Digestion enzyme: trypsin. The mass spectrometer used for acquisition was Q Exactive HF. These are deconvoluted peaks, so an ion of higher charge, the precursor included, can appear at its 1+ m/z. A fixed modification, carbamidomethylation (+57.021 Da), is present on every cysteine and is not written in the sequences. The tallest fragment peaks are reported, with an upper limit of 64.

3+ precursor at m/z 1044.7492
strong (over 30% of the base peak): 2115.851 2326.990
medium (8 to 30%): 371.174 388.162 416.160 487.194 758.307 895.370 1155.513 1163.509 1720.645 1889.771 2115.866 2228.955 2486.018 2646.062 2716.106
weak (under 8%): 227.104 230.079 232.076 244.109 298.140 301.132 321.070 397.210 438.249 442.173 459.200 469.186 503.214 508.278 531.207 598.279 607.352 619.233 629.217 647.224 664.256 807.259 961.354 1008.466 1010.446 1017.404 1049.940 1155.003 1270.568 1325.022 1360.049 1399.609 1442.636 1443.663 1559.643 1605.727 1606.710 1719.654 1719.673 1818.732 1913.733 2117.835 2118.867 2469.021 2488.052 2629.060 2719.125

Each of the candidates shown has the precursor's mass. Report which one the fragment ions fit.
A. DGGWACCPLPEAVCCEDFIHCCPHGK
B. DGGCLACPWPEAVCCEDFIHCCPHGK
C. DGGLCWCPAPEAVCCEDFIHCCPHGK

Pick A, DGGWACCPLPEAVCCEDFIHCCPHGK. Per candidate, the matched b and y ions number 23 for A, 15 for B and 15 for C.

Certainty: near certain
Labelled peaks:
- 227.104: internal PE
- 230.079: b_3
- 232.076: internal AC
- 244.109: internal GW
- 298.140: internal PEA
- 301.132: internal GGW
- 321.070: internal CC
- 371.174: internal CPL
- 388.162: a_4
- 397.210: internal PEAV
- 416.160: b_4
- 438.249: y_4
- 459.200: a_5
- 469.186: b_5-H2O
- 487.194: b_5
- 508.278: internal PLPEA
- 531.207: internal CCPL
- 598.279: y_5
- 607.352: internal PLPEAV
- 619.233: a_6
- 629.217: b_6-H2O
- 647.224: b_6
- 758.307: y_6
- 807.259: b_7
- 895.370: y_7
- 1008.466: y_8
- 1017.404: b_9
- 1049.940: y_17-NH3²⁺
- 1155.003: y_19-NH3²⁺
- 1155.513: y_9
- 1163.509: y_19²⁺
- 1270.568: y_10
- 1399.609: y_11
- 1559.643: y_12
- 1719.654: y_13
- 1720.645: y_13 isotope
- 1818.732: y_14
- 1889.771: y_15
- 2115.851: y_17
- 2228.955: y_18
- 2469.021: y_20-NH3
- 2486.018: y_20
- 2629.060: y_21-NH3
- 2646.062: y_21